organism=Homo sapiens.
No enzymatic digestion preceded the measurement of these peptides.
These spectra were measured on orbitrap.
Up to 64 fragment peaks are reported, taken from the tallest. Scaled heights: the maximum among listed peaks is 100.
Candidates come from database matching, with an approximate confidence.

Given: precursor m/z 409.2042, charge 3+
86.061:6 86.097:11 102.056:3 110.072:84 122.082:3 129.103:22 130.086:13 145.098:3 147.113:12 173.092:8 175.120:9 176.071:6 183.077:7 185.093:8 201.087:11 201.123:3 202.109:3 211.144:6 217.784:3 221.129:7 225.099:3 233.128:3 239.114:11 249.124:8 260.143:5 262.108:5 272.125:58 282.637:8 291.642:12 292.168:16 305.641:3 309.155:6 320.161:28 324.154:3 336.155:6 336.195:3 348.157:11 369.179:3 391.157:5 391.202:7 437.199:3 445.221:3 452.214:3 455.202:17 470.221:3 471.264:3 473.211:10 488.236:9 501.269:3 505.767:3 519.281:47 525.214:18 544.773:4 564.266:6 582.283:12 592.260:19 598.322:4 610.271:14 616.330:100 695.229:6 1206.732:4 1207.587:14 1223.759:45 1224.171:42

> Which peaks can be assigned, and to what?
y1 at 147.113, y5 at 519.281, y5++ at 260.143, y6 at 616.330, y10++ at 544.773, b2 at 239.114, b4 at 473.211, b5 at 610.271, b5++ at 305.641, y1-H2O at 129.103, y1-NH3 at 130.086, y5-H2O at 501.269, y6-H2O at 598.322, b4-H2O at 455.202, b5-H2O at 592.260, a4 at 445.221, a5 at 582.283, int(PS) at 185.093, int(TF-CO) at 221.129, int(SH) at 225.099, int(TF) at 249.124, int(PSS) at 272.125, int(TFS) at 336.155, int(PPSS) at 369.179, immonium H at 110.072

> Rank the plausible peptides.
{"HTFSHPPSSTK": 0.99}

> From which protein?
TBC1 domain family member 4 (TBC1D4, O60343), residues 641 to 651.

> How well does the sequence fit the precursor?
The theoretical m/z is 409.2035, which gives an error of +1.7 ppm.

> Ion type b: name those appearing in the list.
b2, b4 and b5.

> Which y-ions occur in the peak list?
y1, y5, y6 and y10.